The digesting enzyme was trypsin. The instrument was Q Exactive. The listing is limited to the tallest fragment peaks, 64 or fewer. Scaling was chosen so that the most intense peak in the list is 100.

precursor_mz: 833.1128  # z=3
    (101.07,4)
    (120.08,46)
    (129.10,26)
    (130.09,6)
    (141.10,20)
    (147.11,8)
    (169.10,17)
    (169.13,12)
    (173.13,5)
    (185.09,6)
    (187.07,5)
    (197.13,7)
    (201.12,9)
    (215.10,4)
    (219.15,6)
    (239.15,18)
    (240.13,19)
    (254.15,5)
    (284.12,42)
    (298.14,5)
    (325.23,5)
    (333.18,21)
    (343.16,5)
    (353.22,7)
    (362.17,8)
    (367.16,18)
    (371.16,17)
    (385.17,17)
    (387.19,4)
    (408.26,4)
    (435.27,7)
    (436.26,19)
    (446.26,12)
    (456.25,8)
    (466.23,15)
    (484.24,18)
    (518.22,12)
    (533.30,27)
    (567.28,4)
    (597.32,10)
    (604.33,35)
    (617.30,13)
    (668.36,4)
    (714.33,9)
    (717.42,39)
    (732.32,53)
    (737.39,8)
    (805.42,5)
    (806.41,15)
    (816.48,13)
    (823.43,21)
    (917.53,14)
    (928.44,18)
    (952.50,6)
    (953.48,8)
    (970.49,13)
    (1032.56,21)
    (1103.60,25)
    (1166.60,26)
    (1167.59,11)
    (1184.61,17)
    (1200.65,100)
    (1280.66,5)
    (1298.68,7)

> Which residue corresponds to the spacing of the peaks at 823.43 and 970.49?
Observed difference: 147.06. Matching residue: phenylalanine (F). Residue mass: 147.07.

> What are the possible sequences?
{"QKPVPSGEFVDIPADTVIASIGEK": "99%"}

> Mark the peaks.
m/z 101.07: a1
m/z 120.08: imm. F
m/z 129.10: y1-H2O
m/z 130.09: y1-NH3
m/z 147.11: y1
m/z 169.10: b3-NH3^2+
m/z 169.13: int PV-CO
m/z 173.13: int TV-CO
m/z 185.09: int PS
m/z 187.07: int GE
m/z 197.13: int PV
m/z 201.12: int TV
m/z 215.10: int VD
m/z 239.15: b2-H2O
m/z 240.13: b2-NH3
m/z 284.12: int PAD
m/z 325.23: int KPV
m/z 333.18: y3
m/z 362.17: int FVD
m/z 371.16: int PSGE
m/z 385.17: int PADT
m/z 387.19: int ADTV
m/z 435.27: b4-H2O
m/z 436.26: b4-NH3
m/z 446.26: y4
m/z 484.24: int PADTV
m/z 518.22: int PSGEF
m/z 533.30: y5
m/z 567.28: int PVPSGE
m/z 597.32: int PADTVI
m/z 604.33: y6
m/z 617.30: int PSGEFV
m/z 717.42: y7
m/z 805.42: b8-H2O
m/z 806.41: b8-NH3
m/z 816.48: y8
m/z 823.43: b8
m/z 917.53: y9
m/z 952.50: b9-H2O
m/z 953.48: b9-NH3
m/z 970.49: b9
m/z 1032.56: y10
m/z 1103.60: y11
m/z 1166.60: b11-H2O
m/z 1184.61: b11
m/z 1200.65: y12
m/z 1280.66: b12-NH3

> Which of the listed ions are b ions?
b8, b9 and b11.

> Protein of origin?
4Fe-4S ferredoxin-type domain-containing protein (HMPREF9195_02062, A0AA87TFS3, Treponema medium), residues 751 to 774.

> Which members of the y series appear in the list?
y1, y3, y4, y5, y6, y7, y8, y9, y10, y11 and y12.

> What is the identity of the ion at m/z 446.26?
m/z 446.26 is labelled y4, which refers to the last 4 residues (IGEK), charge 1+.